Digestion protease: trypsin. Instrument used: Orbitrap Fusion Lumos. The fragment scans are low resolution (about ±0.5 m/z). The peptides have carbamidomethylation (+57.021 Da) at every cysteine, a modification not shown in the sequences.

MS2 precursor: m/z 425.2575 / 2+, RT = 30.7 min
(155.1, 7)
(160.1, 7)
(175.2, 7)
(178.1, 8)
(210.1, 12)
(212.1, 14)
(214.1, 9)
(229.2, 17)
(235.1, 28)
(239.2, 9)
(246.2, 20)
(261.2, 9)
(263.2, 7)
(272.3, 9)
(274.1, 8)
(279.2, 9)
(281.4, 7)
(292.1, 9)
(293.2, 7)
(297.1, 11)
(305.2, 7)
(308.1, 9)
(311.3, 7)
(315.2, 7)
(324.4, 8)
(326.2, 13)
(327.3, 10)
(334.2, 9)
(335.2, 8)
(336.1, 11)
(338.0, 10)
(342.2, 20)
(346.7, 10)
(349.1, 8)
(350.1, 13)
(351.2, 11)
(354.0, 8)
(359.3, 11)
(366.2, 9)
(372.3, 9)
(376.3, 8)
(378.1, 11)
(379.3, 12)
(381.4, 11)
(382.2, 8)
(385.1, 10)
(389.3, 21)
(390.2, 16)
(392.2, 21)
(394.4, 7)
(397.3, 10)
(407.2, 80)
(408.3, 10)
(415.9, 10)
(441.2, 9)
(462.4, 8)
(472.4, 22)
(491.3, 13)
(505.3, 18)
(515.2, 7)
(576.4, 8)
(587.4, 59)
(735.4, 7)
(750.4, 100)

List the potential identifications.
VYDLIVK
How sure: 0.95
Close rivals: none in contention

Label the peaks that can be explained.
mz,ion
235.1,a2
246.2,y2
263.2,b2
359.3,y3
378.1,b3
472.4,y4
491.3,b4
587.4,y5
750.4,y6

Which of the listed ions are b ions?
b2, b3 and b4.

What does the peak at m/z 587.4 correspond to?
The annotation at m/z 587.4 is y5, which stands for the last 5 residues (DLIVK), charge 1+.